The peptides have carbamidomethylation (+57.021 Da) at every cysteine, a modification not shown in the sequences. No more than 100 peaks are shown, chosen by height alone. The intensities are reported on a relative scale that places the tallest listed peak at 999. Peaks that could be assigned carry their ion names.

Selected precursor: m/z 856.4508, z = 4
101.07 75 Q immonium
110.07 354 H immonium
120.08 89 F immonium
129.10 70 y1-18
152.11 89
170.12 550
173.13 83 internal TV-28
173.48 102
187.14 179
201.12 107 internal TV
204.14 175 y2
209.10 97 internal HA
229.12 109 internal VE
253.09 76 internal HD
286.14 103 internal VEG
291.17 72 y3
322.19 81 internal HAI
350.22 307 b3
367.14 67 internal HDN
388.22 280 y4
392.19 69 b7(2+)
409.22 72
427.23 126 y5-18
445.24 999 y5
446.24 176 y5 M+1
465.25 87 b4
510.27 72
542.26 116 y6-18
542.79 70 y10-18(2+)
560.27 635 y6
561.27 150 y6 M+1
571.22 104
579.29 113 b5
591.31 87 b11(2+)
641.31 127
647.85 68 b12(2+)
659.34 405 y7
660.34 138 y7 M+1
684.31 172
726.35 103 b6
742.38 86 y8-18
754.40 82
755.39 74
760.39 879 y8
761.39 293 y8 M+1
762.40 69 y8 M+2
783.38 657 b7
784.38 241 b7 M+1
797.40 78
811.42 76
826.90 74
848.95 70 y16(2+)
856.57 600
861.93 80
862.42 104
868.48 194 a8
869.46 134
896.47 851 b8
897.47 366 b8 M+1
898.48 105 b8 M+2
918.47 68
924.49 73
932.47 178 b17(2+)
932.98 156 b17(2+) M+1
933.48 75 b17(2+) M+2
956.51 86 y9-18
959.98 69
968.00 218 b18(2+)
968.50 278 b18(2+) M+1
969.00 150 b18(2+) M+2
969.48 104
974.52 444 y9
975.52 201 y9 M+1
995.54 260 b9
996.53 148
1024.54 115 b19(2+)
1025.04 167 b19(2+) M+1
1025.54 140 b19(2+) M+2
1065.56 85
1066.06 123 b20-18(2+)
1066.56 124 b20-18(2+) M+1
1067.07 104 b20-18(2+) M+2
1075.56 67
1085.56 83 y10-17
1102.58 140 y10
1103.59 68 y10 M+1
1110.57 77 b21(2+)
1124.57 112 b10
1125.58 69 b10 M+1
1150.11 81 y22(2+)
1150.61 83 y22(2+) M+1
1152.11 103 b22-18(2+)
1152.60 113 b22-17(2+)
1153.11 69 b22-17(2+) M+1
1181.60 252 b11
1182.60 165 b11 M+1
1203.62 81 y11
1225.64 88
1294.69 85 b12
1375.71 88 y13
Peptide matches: {"VIHDNFGIVEGLMTTVHAITATQK[+86.0368]TVDGPSGK": "90%"}
Elemental formula: C150H244N40O49S
Error: +5.5 ppm
Matched intensity: 80%
Bonds covered: 24 of 31
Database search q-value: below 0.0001
Measured neutral mass: 3421.774 Da

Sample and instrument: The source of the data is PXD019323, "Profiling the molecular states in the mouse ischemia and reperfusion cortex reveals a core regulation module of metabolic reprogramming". Taxonomy: Mus musculus. The proteins underwent trypsin digestion. Fragmentation was carried out by HCD, with Q Exactive Plus as the instrument.